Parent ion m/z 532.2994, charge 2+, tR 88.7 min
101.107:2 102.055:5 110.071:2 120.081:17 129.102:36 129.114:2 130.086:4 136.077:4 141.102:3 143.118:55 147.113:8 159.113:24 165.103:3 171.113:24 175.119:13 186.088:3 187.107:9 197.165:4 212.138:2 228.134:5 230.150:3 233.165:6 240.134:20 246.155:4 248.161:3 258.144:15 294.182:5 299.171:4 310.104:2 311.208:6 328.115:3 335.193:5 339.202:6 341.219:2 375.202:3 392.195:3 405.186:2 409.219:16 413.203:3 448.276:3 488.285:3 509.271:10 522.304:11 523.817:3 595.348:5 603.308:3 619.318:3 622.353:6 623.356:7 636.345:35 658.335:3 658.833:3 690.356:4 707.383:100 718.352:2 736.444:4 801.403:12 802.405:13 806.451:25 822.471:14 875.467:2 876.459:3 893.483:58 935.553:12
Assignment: GLSVANIYAR, probability 99%
Molecular formula: C47H78N14O14
Calculated mass: 1062.5822 Da
Precursor error: +1.9 ppm
Matched intensity: 66%
Cleavages seen: 8 of 9
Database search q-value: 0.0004
Source protein: Protoheme IX farnesyltransferase, mitochondrial (COX10, P21592)
Species: Saccharomyces cerevisiae
Measured neutral mass: 1062.584 Da
Ions assigned: 707.38 -> y(6) | 893.48 -> y(8) | 143.12 -> a(2) | 636.35 -> y(5) | 806.45 -> y(7) | 171.11 -> b(2) | 159.11 -> int SV-CO | 240.13 -> b(3)-H2O | 409.22 -> y(3) | 258.14 -> b(3) | 175.12 -> y(1) | 522.30 -> y(4) | 187.11 -> int SV | 339.20 -> b(4)-H2O | 228.13 -> int NI | 246.16 -> y(2) | 136.08 -> Y immonium | 690.36 -> y(6)-NH3 | 299.17 -> int ANI | 392.20 -> y(3)-NH3 | 230.15 -> a(3) | 619.32 -> y(5)-NH3 | 186.09 -> int AN | 876.46 -> y(8)-NH3 | 875.47 -> y(8)-H2O | 129.11 -> R immonium
Another precursor seems to contribute: KLNLFLSTK (2+), giving 147.11 -> y(1) | 248.16 -> y(2) | 335.19 -> y(3) | 448.28 -> y(4) | 595.35 -> y(5) | 822.47 -> y(7) | 935.55 -> y(8)

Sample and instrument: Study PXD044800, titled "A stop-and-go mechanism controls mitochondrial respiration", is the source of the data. Organism of origin: Saccharomyces cerevisiae. Sample details: material: mitochondria. Digestion protease: trypsin. MS/MS acquired on Orbitrap Exploris 480.